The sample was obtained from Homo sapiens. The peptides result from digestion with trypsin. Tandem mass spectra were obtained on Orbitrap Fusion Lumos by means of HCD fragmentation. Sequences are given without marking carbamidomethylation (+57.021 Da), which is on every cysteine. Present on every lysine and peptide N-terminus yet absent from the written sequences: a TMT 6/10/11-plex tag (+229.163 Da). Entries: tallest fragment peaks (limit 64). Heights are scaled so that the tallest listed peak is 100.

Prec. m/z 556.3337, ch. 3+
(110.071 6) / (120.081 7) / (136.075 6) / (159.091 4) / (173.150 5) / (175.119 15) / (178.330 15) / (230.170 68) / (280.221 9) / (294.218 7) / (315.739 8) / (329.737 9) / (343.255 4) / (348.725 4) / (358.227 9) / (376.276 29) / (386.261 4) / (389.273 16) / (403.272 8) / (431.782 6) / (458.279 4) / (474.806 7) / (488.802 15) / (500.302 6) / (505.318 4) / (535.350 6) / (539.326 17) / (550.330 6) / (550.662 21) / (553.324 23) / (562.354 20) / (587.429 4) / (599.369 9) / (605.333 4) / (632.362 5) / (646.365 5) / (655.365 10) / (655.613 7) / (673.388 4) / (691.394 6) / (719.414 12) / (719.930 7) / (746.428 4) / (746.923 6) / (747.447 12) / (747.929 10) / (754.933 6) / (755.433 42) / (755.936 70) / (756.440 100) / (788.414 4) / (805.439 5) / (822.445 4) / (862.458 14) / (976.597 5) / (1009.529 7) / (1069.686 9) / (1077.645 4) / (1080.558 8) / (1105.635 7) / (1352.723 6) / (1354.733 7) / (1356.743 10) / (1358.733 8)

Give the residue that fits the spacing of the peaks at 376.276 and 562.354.
A difference of 186.078 is observed; it matches tryptophan (W), residue mass 186.079.

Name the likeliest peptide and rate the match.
{"KAFGNEWK": "confident, 99%"}

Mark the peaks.
- y1, 376.276
- y2, 562.354
- y3, 691.394
- y4, 805.439
- y5, 862.458
- y6, 1009.529
- y7, 1080.558
- b1, 587.429
- b1++, 294.218
- b2++, 329.737
- b3++, 403.272
- b4++, 431.782
- b5, 976.597
- b5++, 488.802
- b6, 1105.635
- b6++, 553.324
- b7++, 646.365
- y3-H2O, 673.388
- y4-NH3, 788.414
- a6, 1077.645
- parent-H2O+++, 550.330
- parent-NH3+++, 550.662
- imm(F), 120.081
- imm(W), 159.091
- cleaved tag, 230.170